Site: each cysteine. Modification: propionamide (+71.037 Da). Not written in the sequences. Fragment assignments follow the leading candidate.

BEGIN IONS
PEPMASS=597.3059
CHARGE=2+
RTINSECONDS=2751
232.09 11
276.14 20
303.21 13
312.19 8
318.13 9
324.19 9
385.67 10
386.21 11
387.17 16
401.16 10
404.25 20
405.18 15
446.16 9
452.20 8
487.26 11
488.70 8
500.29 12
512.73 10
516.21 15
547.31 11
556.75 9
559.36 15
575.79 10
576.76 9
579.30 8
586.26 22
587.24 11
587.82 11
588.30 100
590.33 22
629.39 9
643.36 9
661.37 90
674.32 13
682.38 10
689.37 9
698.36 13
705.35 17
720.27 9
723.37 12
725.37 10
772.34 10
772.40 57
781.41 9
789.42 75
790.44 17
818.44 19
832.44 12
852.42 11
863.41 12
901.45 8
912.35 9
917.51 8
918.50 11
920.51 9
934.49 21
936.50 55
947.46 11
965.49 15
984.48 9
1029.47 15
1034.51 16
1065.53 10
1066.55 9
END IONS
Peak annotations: 303.21 -> y3 +GVK, 404.25 -> y4 +T, 590.33 -> y5 +W, 661.37 -> y6 +A, 789.42 -> y7 +Q, 936.50 -> y8 +F, 1065.53 -> y9 +E, 405.18 -> b3 +QEF, 643.36 -> y6-H2O, 772.40 -> y7-NH3, 386.21 -> y7-H2O^2, 387.17 -> b3-H2O, 516.21 -> b4-NH3, 586.26 -> b5-H2O, 587.24 -> b5-NH3, 772.34 -> b6-H2O, 1029.47 -> b9-H2O, 588.30 -> prec-H2O^2, 276.14 -> int FQ
Plausible peptides: {"QEFQAWTGVK": "near certain"}
Modifications: none
Chemical formula: C55H80N14O16
Calculated mass: 1192.5877 Da
Precursor error: +8.0 ppm
Share of listed intensity explained: 54%
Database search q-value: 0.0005
Protein match: MAP6 domain-containing protein 1 (MAP6D1, Q9H9H5)
Precursor neutral mass: 1192.597 Da
Stretches of unproven order: G8-K10

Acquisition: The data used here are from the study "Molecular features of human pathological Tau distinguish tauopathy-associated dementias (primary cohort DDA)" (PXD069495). Biological source: Homo sapiens. Conditions of this sample: material: cerebral cortex; clinical group: chronic traumatic encephalopathy; extract: sarkosyl-insoluble fraction. Protein digestion was performed with trypsin. The experiment used timsTOF Pro as its mass spectrometer.